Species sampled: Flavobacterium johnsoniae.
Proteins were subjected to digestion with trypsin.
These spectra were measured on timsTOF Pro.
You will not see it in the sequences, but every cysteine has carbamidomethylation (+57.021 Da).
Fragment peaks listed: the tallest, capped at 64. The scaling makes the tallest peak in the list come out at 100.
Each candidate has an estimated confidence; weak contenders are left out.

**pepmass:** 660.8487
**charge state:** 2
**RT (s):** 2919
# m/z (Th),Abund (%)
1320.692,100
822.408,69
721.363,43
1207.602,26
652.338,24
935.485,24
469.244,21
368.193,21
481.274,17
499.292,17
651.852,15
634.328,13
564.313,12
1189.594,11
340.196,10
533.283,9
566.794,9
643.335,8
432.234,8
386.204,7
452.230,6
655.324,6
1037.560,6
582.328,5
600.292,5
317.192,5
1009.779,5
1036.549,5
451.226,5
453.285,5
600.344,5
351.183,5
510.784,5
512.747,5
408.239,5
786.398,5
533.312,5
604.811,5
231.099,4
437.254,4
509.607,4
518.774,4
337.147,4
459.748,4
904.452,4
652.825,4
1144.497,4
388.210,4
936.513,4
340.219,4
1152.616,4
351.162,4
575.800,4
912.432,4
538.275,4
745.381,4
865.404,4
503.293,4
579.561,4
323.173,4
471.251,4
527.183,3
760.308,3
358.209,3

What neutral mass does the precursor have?
That works out to 1319.683 Da: (m/z − 1.00728) × 2.

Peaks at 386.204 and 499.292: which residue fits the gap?
That is a gap of 113.088, so it matches leucine or isoleucine (L/I) (residue mass 113.084).

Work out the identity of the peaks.
358.209 → a5
368.193 → b5-H2O
386.204 → b5
432.234 → y3
481.274 → b6-H2O
499.292 → b6
518.774 → y9++
533.283 → y4
538.275 → y10-H2O++
566.794 → y11-H2O++
575.800 → y11++
582.328 → b7-H2O
600.344 → b7
634.328 → y5
651.852 → precursor-H2O++
652.338 → precursor-NH3++
721.363 → y6
822.408 → y7
935.485 → y8
1036.549 → y9
1037.560 → y9 M+1
1189.594 → y12-H2O
1207.602 → y12
1320.692 → precursor

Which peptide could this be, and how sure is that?
IGGGTLTSTTAWR
Confidence: 0.99

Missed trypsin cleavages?
It has none.

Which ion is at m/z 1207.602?
That peak, m/z 1207.602, is y12: the last 12 residues (GGGTLTSTTAWR), charge 1+.